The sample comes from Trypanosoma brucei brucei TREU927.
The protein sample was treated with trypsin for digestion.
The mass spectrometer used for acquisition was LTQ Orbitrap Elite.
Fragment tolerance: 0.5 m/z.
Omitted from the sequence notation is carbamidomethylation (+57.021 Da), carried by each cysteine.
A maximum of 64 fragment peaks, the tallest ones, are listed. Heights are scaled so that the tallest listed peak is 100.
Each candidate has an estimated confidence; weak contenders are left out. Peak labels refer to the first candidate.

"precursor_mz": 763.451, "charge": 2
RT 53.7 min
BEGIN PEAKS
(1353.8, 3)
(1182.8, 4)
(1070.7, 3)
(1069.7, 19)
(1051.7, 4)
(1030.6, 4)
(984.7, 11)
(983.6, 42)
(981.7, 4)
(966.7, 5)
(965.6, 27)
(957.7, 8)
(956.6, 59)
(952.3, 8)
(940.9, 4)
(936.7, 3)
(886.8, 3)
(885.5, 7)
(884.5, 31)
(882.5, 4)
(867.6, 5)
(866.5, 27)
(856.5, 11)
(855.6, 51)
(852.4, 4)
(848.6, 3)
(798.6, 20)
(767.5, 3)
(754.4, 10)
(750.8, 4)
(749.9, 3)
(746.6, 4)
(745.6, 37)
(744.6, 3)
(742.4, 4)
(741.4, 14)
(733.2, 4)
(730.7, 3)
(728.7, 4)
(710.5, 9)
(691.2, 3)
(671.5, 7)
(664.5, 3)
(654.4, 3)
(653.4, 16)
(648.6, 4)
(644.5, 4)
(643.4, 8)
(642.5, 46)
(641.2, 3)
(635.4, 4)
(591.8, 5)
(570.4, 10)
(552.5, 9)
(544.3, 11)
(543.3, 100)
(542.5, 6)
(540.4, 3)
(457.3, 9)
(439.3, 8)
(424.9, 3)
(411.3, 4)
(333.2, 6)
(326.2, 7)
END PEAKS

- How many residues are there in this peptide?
  15 amino acid residues.

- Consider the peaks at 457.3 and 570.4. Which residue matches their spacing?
  That is a gap of 113.1, so it matches leucine or isoleucine (L/I) (residue mass 113.1).

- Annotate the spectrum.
  333.2: y3 +SAR, 543.3: y5 +PL, 642.5: y6 +V, 741.4: y7 +V, 798.6: y8 +G, 855.6: y9 +G, 956.6: y10 +T, 1069.7: y11 +L, 1182.8: y12 +L, 648.6: y13++ +L, 457.3: b4, 570.4: b5 +L, 671.5: b6 +T, 884.5: b9 +GGV, 983.6: b10 +V, 1051.7: y11-H2O, 326.2: b3-H2O, 439.3: b4-H2O, 552.5: b5-H2O, 653.4: b6-H2O, 710.5: b7-H2O, 767.5: b8-H2O, 866.5: b9-H2O, 965.6: b10-H2O, 542.5: a5, 754.4: p-H2O++, 544.3: y5 iso1, 742.4: y7 iso1, 856.5: y9 iso1, 867.6: b9-H2O iso1, 885.5: b9 iso1, 957.7: y10 iso1, 966.7: b10-H2O iso1, 984.7: b10 iso1, 1070.7: y11 iso1

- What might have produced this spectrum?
  1) ETLLLTGGVVPLSAR [very strong]

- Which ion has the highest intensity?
  The ion observed at m/z 543.3 is y5. It represents the last 5 residues (PLSAR), charge 1+.

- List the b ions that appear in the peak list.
  b4, b5, b6, b9 and b10.